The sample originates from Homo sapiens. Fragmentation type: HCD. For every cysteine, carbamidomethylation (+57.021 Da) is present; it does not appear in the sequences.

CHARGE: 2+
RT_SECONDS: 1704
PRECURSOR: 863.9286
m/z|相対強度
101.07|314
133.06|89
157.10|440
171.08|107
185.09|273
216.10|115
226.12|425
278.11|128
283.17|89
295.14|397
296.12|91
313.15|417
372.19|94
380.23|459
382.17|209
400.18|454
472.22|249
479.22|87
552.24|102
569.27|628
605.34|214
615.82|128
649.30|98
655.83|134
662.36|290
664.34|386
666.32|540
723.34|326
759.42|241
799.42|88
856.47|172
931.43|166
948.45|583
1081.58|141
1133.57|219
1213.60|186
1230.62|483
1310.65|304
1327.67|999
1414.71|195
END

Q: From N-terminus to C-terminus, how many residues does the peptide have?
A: 18 residues in total.

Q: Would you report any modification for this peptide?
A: No, none.

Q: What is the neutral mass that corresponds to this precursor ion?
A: Take the m/z, subtract 1.00728, multiply what remains by 2, and you get 1725.843 Da.

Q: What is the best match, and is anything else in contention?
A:
1. SPQSPPGKPQGPPPQGGN (99%)

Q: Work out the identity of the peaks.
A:
101.07,Imm-Q
133.06,y1
157.10,a2
185.09,b2
216.10,QS internal
226.12,PQ internal
283.17,PGK internal
295.14,b3-H2O
296.12,b3-NH3
313.15,b3
372.19,a4
380.23,PPGK internal
382.17,b4-H2O
400.18,b4
472.22,y5
479.22,b5-H2O
552.24,y6-NH3
569.27,y6
605.34,PPGKPQ internal
615.82,y13(2+)
649.30,y7-NH3
655.83,y14-NH3(2+)
664.34,y14(2+)
666.32,y7
723.34,y8
931.43,y10-NH3
948.45,y10
1133.57,y12
1213.60,y13-NH3
1230.62,y13
1310.65,y14-NH3
1327.67,y14
1414.71,y15

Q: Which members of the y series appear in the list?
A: y1, y5, y6, y7, y8, y10, y12, y13, y14 and y15.